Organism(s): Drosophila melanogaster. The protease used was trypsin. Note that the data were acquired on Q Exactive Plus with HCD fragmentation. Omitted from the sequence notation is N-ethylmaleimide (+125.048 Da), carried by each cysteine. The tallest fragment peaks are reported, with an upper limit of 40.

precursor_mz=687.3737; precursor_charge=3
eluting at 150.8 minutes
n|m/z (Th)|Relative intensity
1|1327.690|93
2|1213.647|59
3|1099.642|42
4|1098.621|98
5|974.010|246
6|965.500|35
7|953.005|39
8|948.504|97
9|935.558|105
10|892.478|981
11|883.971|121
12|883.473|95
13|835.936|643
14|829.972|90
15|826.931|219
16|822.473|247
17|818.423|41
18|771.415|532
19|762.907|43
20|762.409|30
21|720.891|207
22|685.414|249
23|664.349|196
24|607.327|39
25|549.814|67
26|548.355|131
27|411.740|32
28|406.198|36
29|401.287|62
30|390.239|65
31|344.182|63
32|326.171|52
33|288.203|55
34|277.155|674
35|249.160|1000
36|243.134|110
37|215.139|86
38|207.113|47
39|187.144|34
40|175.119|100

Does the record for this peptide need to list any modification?
No.

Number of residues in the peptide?
It has 16 residues.

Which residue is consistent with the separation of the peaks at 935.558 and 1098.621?
For a gap of 163.063, the match is tyrosine (Y), with residue mass 163.063.

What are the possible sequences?
IYIETLNDYLHHFILR (almost certain)

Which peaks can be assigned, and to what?
175.119: y(1), 288.203: y(2), 401.287: y(3), 548.355: y(4), 685.414: y(5), 822.473: y(6), 411.740: y(6)²⁺, 935.558: y(7), 1098.621: y(8), 549.814: y(8)²⁺, 1213.647: y(9), 607.327: y(9)²⁺, 1327.690: y(10), 664.349: y(10)²⁺, 720.891: y(11)²⁺, 771.415: y(12)²⁺, 835.936: y(13)²⁺, 892.478: y(14)²⁺, 974.010: y(15)²⁺, 277.155: b(2), 390.239: b(3), 762.409: y(12)-H2O²⁺, 762.907: y(12)-NH3²⁺, 826.931: y(13)-H2O²⁺, 883.473: y(14)-H2O²⁺, 883.971: y(14)-NH3²⁺, 965.500: y(15)-NH3²⁺, 249.160: a(2), 187.144: TL-CO internal, 215.139: TL internal, 243.134: IE internal, 326.171: IET-H2O internal, 344.182: IET internal, 406.198: YIE internal

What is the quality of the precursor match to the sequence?
m/z (calc) = 687.3703; error = +4.9 ppm.

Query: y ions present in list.
y1, y2, y3, y4, y5, y6, y7, y8, y9, y10, y11, y12, y13, y14 and y15.

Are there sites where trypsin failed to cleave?
No missed sites.